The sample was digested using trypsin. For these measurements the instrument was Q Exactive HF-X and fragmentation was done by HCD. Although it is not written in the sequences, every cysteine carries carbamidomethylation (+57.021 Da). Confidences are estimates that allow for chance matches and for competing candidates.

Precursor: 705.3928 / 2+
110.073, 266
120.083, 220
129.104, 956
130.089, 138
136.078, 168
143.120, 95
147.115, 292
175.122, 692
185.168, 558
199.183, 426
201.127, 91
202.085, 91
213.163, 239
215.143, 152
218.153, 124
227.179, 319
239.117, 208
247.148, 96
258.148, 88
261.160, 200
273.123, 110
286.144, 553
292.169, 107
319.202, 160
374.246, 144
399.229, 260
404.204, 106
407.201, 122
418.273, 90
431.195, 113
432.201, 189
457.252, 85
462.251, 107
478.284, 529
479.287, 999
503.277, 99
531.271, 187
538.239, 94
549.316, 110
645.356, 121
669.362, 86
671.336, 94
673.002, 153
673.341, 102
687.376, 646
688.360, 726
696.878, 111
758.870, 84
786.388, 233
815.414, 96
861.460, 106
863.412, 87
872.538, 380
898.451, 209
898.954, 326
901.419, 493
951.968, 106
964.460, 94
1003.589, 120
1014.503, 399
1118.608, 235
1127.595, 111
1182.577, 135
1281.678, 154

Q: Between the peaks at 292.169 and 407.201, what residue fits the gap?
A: The distance between the peaks is 115.032, which fits the residue mass of aspartate (D), 115.027.

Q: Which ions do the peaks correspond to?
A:
147.12	y1
218.15	y2
319.20	y3
418.27	y4
549.32	y5
872.54	y8
1003.59	y9
1118.61	y10
1281.68	y11
292.17	b2
407.20	b3
538.24	b4
861.46	b7
129.10	y1-18
130.09	y1-17
201.13	y2-17
696.88	parent-17^2
136.08	imm. Y

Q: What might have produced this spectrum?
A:
- KYDMPIIMVTAK 99%

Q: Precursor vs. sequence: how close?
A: Referenced to the computed m/z of 705.3802, the error is +17.9 ppm.